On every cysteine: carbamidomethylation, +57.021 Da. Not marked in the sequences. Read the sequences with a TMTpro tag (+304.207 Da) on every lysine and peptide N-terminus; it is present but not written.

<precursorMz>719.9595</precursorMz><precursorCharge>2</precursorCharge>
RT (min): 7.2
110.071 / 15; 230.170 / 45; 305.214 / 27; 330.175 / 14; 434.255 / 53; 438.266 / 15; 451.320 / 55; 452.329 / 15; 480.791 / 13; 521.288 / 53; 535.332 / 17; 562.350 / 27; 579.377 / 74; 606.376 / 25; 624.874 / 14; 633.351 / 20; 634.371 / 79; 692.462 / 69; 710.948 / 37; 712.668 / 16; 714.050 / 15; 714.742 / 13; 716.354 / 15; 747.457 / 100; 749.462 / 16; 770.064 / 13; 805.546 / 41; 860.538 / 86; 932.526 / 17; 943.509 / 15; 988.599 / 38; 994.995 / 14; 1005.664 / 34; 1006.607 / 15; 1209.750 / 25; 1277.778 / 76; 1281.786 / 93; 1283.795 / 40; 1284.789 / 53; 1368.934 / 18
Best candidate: ESLLLQK (confidence 99%)
Mods: only the fixed ones | Precursor mass error: -0.5 ppm | Matched intensity: 56% | Protein's organism: Homo sapiens | Measured neutral mass: 1437.904 Da | Residues whose order the peaks leave open: none
Fragment annotation:
110.071 / 15 [none]; 230.170 / 45 [none]; 305.214 / 27 [intact tag]; 330.175 / 14 [none]; 434.255 / 53 [b1]; 438.266 / 15 [none]; 451.320 / 55 [y1]; 452.329 / 15 [none]; 480.791 / 13 [none]; 521.288 / 53 [b2]; 535.332 / 17 [none]; 562.350 / 27 [y2-NH3]; 579.377 / 74 [y2]; 606.376 / 25 [a3]; 624.874 / 14 [none]; 633.351 / 20 [none]; 634.371 / 79 [b3]; 692.462 / 69 [y3]; 710.948 / 37 [precursor-H2O++]; 712.668 / 16 [none]; 714.050 / 15 [none]; 714.742 / 13 [none]; 716.354 / 15 [none]; 747.457 / 100 [b4]; 749.462 / 16 [none]; 770.064 / 13 [none]; 805.546 / 41 [y4]; 860.538 / 86 [b5]; 932.526 / 17 [none]; 943.509 / 15 [none]; 988.599 / 38 [b6]; 994.995 / 14 [none]; 1005.664 / 34 [y6]; 1006.607 / 15 [none]; 1209.750 / 25 [none]; 1277.778 / 76 [none]; 1281.786 / 93 [none]; 1283.795 / 40 [none]; 1284.789 / 53 [none]; 1368.934 / 18 [none]

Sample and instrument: The sample material stems from Homo sapiens. Post-mortem spinal cord tissue from C9orf72 ALS patients treated with the antisense oligonucleotide BIIB078, untreated C9orf72 ALS cases and controls was profiled by global proteomics to assess target engagement and proteome changes. Samples were TMT-multiplexed in two batches, each fractionated offline by high-pH reversed-phase chromatography. Recorded for this sample: run type: fraction series; material: spinal cord tissue; extract: high-pH reversed-phase peptide fraction; fraction: 06. Proteins were cut into peptides with trypsin. Mass spectrometer Orbitrap Astral, fragmentation HCD.